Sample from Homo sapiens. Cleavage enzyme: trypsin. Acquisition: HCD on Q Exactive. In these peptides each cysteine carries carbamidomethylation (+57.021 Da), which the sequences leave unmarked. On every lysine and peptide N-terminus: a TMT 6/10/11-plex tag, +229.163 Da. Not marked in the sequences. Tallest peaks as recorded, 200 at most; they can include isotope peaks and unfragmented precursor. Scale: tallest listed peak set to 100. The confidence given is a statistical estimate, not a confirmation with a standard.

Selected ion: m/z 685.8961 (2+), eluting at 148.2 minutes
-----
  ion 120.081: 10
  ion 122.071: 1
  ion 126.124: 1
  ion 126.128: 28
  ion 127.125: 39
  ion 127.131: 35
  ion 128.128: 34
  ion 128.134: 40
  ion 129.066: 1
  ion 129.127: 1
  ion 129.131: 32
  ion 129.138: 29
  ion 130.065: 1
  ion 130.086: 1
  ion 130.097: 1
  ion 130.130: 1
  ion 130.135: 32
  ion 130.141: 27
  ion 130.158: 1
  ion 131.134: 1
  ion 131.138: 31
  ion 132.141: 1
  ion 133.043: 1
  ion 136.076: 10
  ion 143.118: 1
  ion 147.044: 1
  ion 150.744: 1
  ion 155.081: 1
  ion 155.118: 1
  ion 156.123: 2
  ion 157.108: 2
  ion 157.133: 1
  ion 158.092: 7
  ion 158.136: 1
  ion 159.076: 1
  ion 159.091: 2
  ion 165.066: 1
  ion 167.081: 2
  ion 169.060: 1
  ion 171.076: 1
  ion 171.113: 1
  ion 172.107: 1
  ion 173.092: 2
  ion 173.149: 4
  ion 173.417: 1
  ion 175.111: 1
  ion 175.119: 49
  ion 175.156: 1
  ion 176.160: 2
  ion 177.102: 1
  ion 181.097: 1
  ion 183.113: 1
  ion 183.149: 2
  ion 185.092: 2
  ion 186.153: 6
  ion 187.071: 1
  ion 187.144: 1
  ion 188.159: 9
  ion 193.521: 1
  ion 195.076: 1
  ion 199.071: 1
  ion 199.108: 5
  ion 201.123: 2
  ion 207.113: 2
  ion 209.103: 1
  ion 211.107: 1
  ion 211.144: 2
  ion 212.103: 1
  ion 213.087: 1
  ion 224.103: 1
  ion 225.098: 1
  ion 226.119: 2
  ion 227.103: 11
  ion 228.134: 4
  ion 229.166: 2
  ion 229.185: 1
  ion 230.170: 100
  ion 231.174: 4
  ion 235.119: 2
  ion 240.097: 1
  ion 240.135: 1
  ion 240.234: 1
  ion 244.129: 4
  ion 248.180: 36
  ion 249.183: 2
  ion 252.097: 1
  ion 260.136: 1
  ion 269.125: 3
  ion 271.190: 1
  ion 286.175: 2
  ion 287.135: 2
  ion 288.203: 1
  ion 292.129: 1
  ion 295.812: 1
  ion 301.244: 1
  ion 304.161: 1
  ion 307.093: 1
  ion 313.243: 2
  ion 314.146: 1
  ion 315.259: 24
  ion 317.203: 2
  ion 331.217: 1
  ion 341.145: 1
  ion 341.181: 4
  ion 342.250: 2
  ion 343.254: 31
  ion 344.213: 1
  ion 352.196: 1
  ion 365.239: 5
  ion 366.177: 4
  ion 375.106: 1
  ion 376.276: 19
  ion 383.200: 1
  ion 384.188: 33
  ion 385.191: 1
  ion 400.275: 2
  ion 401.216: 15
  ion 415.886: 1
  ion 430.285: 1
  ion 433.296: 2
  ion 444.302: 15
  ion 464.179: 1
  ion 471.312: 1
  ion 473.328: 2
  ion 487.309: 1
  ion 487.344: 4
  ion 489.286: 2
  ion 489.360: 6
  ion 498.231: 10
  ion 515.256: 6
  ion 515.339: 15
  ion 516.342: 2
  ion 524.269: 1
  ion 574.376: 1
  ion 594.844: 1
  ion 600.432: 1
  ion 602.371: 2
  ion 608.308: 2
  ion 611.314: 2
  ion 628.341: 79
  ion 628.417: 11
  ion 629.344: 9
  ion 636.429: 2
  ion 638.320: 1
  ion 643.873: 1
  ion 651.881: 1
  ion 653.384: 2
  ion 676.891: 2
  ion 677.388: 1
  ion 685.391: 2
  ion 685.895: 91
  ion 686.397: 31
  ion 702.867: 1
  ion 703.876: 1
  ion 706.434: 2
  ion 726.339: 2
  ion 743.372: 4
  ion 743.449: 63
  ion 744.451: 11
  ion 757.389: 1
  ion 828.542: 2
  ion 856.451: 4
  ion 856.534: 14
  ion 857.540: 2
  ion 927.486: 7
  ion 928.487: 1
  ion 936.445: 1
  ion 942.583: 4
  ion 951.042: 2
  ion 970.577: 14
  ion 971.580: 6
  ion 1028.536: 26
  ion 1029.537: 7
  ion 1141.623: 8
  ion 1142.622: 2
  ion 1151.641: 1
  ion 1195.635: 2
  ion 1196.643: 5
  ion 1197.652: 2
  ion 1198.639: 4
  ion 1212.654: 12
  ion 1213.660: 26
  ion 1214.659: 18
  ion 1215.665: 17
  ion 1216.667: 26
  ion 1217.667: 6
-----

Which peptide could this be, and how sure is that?
ITALDLNPER 99%

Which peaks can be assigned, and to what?
175.12: y1+; 304.16: y2+; 401.22: y3+; 515.26: y4+; 628.34: y5+; 743.37: y6+; 856.45: y7+; 927.49: y8+; 1028.54: y9+; 343.25: b1+; 444.30: b2+; 515.34: b3+; 628.42: b4+; 743.45: b5+; 856.53: b6+; 970.58: b7+; 157.11: y1-H2O+; 158.09: y1-NH3+; 287.14: y2-NH3+; 383.20: y3-H2O+; 384.19: y3-NH3+; 498.23: y4-NH3+; 611.31: y5-NH3+; 726.34: y6-NH3+; 315.26: a1+; 487.34: a3+; 600.43: a4+; 828.54: a6+; 942.58: a7+; 676.89: p-H2O++; 685.90: p++; 155.08: TA-H2O internal; 173.09: TA internal; 199.11: PE-CO internal; 212.10: NP internal; 227.10: PE internal; 228.13: LN internal; 286.18: TAL internal; 341.15: NPE internal; 230.17: intact tag; 126.12: reporter; 126.13: reporter; 127.13: reporter; 127.13: reporter; 128.13: reporter; 128.13: reporter; 129.13: reporter; 129.13: reporter; 129.14: reporter; 130.13: reporter; 130.14: reporter; 130.14: reporter; 131.13: reporter; 131.14: reporter; 132.14: reporter 13C; 231.17: intact tag 13C; 385.19: y3-NH3+ 13C; 516.34: b3+ 13C; 629.34: y5+ 13C; 677.39: p-H2O++ 13C; 686.40: p++ 13C; 744.45: b5+ 13C; 857.54: b6+ 13C; 928.49: y8+ 13C; 971.58: b7+ 13C; 1029.54: y9+ 13C

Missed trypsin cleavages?
The peptide contains none.

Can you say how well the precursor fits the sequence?
The mass error is +0.6 ppm, as the calculated m/z is 685.8957.

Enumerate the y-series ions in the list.
y1, y2, y3, y4, y5, y6, y7, y8 and y9.